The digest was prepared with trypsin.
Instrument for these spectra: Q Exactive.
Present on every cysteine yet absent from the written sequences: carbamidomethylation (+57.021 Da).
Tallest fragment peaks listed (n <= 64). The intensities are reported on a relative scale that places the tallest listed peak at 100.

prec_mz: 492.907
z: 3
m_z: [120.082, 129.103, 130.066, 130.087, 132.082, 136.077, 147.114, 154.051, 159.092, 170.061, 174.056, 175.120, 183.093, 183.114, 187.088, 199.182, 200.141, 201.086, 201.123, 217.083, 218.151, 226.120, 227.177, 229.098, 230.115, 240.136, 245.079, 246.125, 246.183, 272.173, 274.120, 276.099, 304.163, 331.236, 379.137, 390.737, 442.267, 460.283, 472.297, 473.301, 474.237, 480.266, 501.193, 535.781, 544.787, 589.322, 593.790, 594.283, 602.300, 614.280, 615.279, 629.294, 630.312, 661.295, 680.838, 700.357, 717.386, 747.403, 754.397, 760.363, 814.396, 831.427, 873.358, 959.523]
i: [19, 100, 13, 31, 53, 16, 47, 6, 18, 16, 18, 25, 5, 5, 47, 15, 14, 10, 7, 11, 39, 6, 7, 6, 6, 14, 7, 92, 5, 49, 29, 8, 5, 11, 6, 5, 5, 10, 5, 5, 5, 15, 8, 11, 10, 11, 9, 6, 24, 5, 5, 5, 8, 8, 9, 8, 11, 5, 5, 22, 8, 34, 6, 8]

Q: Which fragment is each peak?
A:
- 147.11: y1
- 218.15: y2
- 331.24: y3
- 460.28: y4
- 589.32: y5
- 717.39: y6
- 831.43: y7
- 959.52: y8
- 480.27: y8(2+)
- 544.79: y9(2+)
- 602.30: y10(2+)
- 274.12: b2
- 129.10: y1-18
- 130.09: y1-17
- 200.14: y2-18
- 201.12: y2-17
- 442.27: y4-18
- 700.36: y6-17
- 814.40: y7-17
- 535.78: y9-18(2+)
- 593.79: y10-17(2+)
- 246.13: a2
- 217.08: internal DE-28
- 245.08: internal DE
- 159.09: imm W

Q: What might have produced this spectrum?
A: SWDEKNQEEIAK (99%)